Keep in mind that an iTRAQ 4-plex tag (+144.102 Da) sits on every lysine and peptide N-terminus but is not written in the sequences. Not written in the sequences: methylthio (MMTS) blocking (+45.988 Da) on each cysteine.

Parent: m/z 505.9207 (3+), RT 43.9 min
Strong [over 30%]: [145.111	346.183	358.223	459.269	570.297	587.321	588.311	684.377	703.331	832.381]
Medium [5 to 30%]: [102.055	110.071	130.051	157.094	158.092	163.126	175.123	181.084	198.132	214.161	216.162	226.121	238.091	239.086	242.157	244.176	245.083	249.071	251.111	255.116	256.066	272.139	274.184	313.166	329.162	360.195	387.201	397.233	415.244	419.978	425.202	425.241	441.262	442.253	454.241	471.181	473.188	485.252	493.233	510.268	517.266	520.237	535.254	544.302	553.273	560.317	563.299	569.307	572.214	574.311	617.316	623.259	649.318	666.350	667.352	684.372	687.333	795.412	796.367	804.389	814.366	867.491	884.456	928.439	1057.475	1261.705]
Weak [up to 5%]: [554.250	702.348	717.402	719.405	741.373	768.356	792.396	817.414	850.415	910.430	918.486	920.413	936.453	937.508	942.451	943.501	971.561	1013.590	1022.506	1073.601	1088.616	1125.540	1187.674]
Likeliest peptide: VNTEDEPQIGNR, near certain, 99%
Formula: C59[13C]3H102N19[15N]O24
Calculated monoisotopic mass: 1514.7447 Da
Mass error: -2.9 ppm
Bonds covered: 9 of 11
Neutral mass: 1514.740 Da
Interpreted peaks: 346.183 [y3], 587.321 [y5], 684.377 [y6], 928.439 [y8], 244.176 [b1], 358.223 [b2], 459.269 [b3], 588.311 [b4], 703.331 [b5], 832.381 [b6], 1057.475 [b8], 158.092 [y1-NH3], 272.139 [y2-NH3], 329.162 [y3-NH3], 667.352 [y6-NH3], 795.412 [y7-H2O], 910.430 [y8-H2O], 520.237 [y9-H2O++], 441.262 [b3-H2O], 570.297 [b4-H2O], 814.366 [b6-H2O], 560.317 [a4], 804.389 [a6], 510.268 [int PQIGN], 102.055 [imm. E], 145.111 [tag ion]

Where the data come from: Organism(s): Acidithiobacillus ferrooxidans ATCC 53993. Sample details: strain: ATCC 53993; material: cells; itraq mix: control (114), adapted to 100 mM CdSO4 (115), 60 min shock in 75 mM CdSO4 (116). Peptides were produced with trypsin as the protease. Mass spectrometer used: TripleTOF 5600.